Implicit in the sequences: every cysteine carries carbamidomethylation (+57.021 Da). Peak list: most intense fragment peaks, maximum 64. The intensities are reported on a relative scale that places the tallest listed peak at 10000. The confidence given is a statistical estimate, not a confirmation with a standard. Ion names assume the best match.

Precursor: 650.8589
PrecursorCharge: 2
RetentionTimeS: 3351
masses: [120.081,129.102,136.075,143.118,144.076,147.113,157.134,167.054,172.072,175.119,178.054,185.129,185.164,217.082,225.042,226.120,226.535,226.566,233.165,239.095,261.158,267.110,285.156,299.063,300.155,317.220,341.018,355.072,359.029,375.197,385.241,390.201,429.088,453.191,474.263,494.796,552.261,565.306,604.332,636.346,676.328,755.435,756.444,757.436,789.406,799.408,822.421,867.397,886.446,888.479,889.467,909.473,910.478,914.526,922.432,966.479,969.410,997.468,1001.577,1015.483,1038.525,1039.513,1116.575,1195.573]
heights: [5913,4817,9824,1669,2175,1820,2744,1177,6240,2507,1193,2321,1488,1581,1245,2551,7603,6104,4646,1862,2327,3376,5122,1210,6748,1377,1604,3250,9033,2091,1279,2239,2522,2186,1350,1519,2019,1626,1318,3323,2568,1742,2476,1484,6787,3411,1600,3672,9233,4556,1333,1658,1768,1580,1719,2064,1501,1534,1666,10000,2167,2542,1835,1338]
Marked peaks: 147.113 y1, 390.201 y4, 604.332 y6, 789.406 y8, 888.479 y9, 1001.577 y10, 1116.575 y11, 185.129 b2, 300.155 b3, 129.102 y1-H2O, 157.134 a2
Candidate sequences:
- LADLVGQTIGADK	0.99
Modified residues: none | Calculated mass: 1299.7034 Da | Precursor error: -0.1 ppm | Matched intensity: 19% | Cleavages seen: 7 of 12 | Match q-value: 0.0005 | Precursor neutral mass: 1299.703 Da
Probable co-eluting peptide: NGLESYAYNLR, charge 2, m/z 650.32; its peaks: 172.072 b2, 175.119 y1, 285.156 b3, 565.306 y4, 636.346 y5, 799.408 y6, 886.446 y7, 1015.483 y8

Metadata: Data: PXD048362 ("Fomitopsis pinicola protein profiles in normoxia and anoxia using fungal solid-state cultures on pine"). The origin of the sample is Fomitopsis pinicola. The digest was prepared with trypsin. MS instrument: Orbitrap Exploris 480.